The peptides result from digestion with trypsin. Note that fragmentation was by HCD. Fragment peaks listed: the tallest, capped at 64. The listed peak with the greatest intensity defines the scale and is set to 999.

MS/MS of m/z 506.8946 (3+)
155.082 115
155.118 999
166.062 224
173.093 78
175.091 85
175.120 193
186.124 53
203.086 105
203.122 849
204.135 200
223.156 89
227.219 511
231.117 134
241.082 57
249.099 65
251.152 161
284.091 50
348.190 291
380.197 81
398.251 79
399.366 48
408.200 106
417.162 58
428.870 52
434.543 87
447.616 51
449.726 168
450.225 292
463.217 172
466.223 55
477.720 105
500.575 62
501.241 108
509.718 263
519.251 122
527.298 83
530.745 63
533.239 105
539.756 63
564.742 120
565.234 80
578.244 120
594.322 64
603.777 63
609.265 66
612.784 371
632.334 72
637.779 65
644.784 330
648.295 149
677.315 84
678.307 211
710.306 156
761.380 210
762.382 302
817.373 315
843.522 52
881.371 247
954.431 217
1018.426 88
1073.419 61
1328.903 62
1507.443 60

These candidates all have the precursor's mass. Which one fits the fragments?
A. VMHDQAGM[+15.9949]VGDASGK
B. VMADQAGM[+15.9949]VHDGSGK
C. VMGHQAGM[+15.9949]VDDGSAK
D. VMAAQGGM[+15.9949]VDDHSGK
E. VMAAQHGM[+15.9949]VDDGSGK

Answer E: VMAAQHGM[+15.9949]VDDGSGK. Counting the matched b and y ions gives 4 for A, 7 for B, 3 for C, 8 for D and 12 for E.

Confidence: very high, 99%
Annotation: 186.124 y2-H2O, 203.122 a2, 204.135 y2, 231.117 b2, 348.190 y4, 408.200 int(AAQH), 463.217 y5, 477.720 y10-CH4SO++, 509.718 y10++, 564.742 y11-H2O++, 565.234 y11-NH3++, 578.244 y6, 609.265 y12++, 612.784 y13-CH4SO++, 644.784 y13++, 677.315 y7, 678.307 b7-NH3, 710.306 y14++, 817.373 y9-CH4SO, 881.371 y9, 954.431 y10-CH4SO, 1018.426 y10